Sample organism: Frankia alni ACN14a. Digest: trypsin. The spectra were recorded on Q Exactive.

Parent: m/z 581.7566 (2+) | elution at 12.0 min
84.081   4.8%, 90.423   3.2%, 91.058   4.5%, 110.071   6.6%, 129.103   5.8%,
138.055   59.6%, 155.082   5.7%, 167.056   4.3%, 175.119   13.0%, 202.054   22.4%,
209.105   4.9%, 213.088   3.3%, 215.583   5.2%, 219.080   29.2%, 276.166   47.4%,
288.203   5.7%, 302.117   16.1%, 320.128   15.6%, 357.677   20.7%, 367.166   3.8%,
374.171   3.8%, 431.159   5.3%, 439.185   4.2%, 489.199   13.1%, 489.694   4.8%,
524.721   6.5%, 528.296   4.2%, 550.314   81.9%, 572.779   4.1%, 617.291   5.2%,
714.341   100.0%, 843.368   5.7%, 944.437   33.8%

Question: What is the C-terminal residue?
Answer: Arginine, R.

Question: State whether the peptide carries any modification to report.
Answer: Yes - oxidation on M2.

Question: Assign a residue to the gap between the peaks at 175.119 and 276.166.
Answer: The spacing of 101.047 matches threonine (T), whose residue mass is 101.048.

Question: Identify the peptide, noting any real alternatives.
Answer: AM[Oxidation]TEPPEDTR
Conf.: secure, 99%

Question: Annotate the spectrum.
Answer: 155.082: b2-CH4SO; 175.119: y1; 219.080: b2; 276.166: y2; 302.117: b3-H2O; 320.128: b3; 357.677: y6++; 374.171: y3-NH3; 431.159: b4-H2O; 439.185: int(PPED); 617.291: y5; 714.341: y6; 944.437: y8

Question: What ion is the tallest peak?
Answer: The ion observed at m/z 714.341 is y6. It represents the last 6 residues (PPEDTR), charge 1+.

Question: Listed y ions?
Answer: y1, y2, y5, y6 and y8.

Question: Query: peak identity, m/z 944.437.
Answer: Peak at m/z 944.437, assigned y8: the last 8 residues (TEPPEDTR), charge 1+.

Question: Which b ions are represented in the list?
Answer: b2 and b3.